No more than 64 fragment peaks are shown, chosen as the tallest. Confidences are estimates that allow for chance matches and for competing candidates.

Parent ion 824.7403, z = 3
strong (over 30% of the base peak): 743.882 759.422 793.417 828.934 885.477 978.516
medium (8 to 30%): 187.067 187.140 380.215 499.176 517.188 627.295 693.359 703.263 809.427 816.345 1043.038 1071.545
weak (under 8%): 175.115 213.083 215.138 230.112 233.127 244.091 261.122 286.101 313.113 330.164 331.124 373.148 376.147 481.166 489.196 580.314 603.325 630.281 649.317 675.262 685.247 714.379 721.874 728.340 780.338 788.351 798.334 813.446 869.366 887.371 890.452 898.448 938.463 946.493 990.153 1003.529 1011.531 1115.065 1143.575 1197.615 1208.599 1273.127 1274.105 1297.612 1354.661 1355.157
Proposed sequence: ADGSGEWLAVTPESVVDPFRPSR
Chance of being right: 0.99
Mods: none | Mass error: -3.7 ppm | Cleavages seen: 12 of 22
Annotation: y6 = 759.422 | y6++ = 380.215 | y10++ = 580.314 | y12++ = 693.359 | y13++ = 743.882 | y14++ = 793.417 | y15++ = 828.934 | y16++ = 885.477 | y17++ = 978.516 | y18++ = 1043.038 | y19++ = 1071.545 | y20++ = 1115.065 | y21++ = 1143.575 | b3 = 244.091 | b4 = 331.124 | b6 = 517.188 | b7 = 703.263 | b8 = 816.345 | b4-H2O = 313.113 | b6-H2O = 499.176 | b8-H2O = 798.334 | a8 = 788.351 | internal GEW = 373.148 | internal PESVVD = 627.295

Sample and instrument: Recorded for this sample: organism: Synechococcus; treatment: cyanophage infection. The peptides result from digestion with trypsin. Run on Q Exactive, fragmented with HCD.